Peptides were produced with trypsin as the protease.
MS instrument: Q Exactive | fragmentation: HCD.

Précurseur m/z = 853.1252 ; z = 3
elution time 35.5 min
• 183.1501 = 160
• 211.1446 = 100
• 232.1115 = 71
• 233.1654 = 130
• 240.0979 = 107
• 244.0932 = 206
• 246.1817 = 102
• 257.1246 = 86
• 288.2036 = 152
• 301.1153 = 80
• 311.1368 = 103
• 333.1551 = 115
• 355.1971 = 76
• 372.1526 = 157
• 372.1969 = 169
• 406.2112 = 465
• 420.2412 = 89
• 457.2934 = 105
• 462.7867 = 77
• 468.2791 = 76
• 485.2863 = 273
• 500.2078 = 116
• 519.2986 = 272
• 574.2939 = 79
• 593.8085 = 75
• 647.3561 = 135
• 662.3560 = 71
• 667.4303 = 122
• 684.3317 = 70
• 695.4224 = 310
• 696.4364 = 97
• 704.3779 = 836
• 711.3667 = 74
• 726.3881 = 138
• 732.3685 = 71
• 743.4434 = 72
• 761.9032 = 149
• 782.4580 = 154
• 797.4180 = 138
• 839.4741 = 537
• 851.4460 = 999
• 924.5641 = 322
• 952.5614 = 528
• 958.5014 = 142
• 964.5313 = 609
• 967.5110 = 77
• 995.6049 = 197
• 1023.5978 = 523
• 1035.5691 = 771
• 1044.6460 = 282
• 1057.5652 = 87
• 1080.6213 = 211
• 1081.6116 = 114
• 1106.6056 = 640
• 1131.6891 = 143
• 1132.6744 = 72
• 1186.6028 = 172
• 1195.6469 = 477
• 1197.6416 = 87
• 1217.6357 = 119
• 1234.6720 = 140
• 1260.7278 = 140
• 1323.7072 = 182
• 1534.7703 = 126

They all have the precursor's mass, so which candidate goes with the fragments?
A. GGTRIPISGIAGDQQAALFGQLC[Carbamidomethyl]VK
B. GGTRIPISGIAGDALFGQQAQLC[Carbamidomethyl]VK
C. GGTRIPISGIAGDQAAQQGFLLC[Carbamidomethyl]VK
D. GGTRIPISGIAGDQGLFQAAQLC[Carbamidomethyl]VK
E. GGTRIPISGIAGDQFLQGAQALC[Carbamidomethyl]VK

A
Matched ions (b and y): 26 for A, 15 for B, 19 for C, 18 for D and 17 for E.

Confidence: 99%
Peak labels: y2 246.1817, y3 406.2112, y4 519.2986, y5 647.3561, y6 704.3779, y7 851.4460, y8 964.5313, y9 1035.5691, y10 1106.6056, y11 1234.6720, y14 1534.7703, b4 372.1969, b5 485.2863, b7 695.4224, b8 782.4580, b9 839.4741, b9++ 420.2412, b10 952.5614, b11 1023.5978, b12 1080.6213, b13 1195.6469, b14 1323.7072, b14++ 662.3560, b15++ 726.3881, b16++ 761.9032, b17++ 797.4180, y11-NH3 1217.6357, a7 667.4303, a10 924.5641, a11 995.6049, int(IP-CO) 183.1501, int(IP) 211.1446, int(DQ) 244.0932, int(QQ) 257.1246, int(GDQ) 301.1153, int(FGQ) 333.1551, int(PISG) 355.1971, int(DQQ) 372.1526